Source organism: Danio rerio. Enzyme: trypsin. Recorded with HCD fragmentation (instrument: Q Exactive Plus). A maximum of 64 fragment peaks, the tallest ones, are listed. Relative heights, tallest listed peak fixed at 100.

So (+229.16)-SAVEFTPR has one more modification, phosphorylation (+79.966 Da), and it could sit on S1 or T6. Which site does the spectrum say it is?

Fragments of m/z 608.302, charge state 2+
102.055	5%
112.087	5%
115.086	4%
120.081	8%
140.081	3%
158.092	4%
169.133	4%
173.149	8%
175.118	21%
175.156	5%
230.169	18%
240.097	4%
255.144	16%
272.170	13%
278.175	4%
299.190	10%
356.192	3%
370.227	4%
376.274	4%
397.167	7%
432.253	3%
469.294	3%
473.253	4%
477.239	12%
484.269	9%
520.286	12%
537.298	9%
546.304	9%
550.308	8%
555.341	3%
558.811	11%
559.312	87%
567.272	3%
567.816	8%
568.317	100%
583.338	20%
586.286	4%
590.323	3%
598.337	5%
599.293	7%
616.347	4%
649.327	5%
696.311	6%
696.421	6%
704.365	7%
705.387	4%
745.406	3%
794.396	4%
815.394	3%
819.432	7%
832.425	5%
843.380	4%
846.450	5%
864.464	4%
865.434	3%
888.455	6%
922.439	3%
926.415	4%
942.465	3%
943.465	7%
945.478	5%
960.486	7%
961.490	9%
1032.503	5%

Result: site S1, (+229.16)-S(+79.97)AVEFTPR. Checked against b1 at 397.167, y4 at 520.286 and y7 at 819.432: S1 fits, no fit for T6.

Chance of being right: 99%
Fragment ions: 559.31 -> parent-98^2+ | 175.12 -> y1 | 230.17 -> tag ion | 255.14 -> y2-17 | 272.17 -> y2 | 520.29 -> y4 | 120.08 -> F immonium | 397.17 -> b1 | 819.43 -> y7 | 599.29 -> parent-18^2+ | 696.31 -> b4 | 102.06 -> E immonium | 649.33 -> y5 | 112.09 -> R-17 immonium | 846.45 -> b6-98 | 598.34 -> b4-98 | 370.23 -> b2-98 | 926.42 -> b6-18 | 843.38 -> b5 | 158.09 -> y1-17 | 469.29 -> b3-98 | 567.27 -> b3 | 356.19 -> y3-17 | 745.41 -> b5-98